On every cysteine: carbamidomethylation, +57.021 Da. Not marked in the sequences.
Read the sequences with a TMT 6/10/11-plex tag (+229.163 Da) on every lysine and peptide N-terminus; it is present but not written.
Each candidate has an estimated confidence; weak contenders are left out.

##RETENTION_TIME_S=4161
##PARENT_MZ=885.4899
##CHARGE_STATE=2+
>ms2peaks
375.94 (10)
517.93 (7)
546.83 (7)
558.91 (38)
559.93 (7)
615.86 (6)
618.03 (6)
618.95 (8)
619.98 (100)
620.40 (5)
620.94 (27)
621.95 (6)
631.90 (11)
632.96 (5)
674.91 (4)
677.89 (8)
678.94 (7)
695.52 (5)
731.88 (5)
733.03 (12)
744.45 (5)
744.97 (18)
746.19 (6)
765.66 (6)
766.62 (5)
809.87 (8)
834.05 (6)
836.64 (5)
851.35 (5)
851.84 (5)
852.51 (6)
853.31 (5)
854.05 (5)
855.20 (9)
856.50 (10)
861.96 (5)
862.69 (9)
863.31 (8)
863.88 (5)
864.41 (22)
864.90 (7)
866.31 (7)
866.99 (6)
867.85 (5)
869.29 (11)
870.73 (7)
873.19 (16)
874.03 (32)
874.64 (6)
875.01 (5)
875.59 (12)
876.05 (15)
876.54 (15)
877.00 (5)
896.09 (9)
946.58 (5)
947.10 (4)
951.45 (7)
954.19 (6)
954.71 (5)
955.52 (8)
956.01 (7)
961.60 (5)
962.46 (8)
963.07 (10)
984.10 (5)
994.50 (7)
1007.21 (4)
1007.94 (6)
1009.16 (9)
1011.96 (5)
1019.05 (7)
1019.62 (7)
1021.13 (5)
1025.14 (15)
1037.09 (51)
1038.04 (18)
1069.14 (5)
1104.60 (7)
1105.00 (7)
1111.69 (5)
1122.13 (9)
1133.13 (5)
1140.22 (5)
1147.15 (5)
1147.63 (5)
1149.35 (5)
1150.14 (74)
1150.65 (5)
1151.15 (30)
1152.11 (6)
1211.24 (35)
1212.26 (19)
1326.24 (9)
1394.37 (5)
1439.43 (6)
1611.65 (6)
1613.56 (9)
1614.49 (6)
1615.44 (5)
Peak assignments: 375.94 [y1 +K], 619.98 [y3 +PF], 733.03 [y4 +I], 896.09 [y5 +Y], 1025.14 [y6 +E], 1211.24 [y8 +GE], 1326.24 [y9 +D], 1439.43 [y10 +I], 558.91 [b3 +TID], 744.97 [b5 +GE], 874.03 [b6 +E], 1037.09 [b7 +Y], 1150.14 [b8 +I], 1394.37 [b10 +PF], 1007.21 [y6-H2O], 1019.05 [b7-H2O], 1009.16 [a7], 876.05 [p-H2O++], 559.93 [b3 13C], 1038.04 [b7 13C], 1212.26 [y8 13C]
Candidates, best first:
1. TIDGEEYIPFK (very high, 99%)
PTMs: only the fixed ones
Elemental formula: C77[13C]8H130N14[15N]2O24
Calculated monoisotopic mass: 1768.9653 Da
Precursor error: -0.0 ppm
Intensity explained: 46%
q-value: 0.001
Source protein: Glutathione peroxidase 3 (GPX3, P22352)
Observed mass: 1768.965 Da

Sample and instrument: This sample is of Homo sapiens origin. Capsules decellularized, lysed in SDS, S-trap trypsin digestion, TMT 11-plex labeling, pH 9 reversed-phase step elution by ACN percentage, then low-pH C18 nanoLC on Orbitrap Fusion with MS3 reporter detection. Protein digestion was performed with trypsin. Measured on Orbitrap Fusion (CID). Fragments were measured at unit resolution, so match them within 0.5 m/z.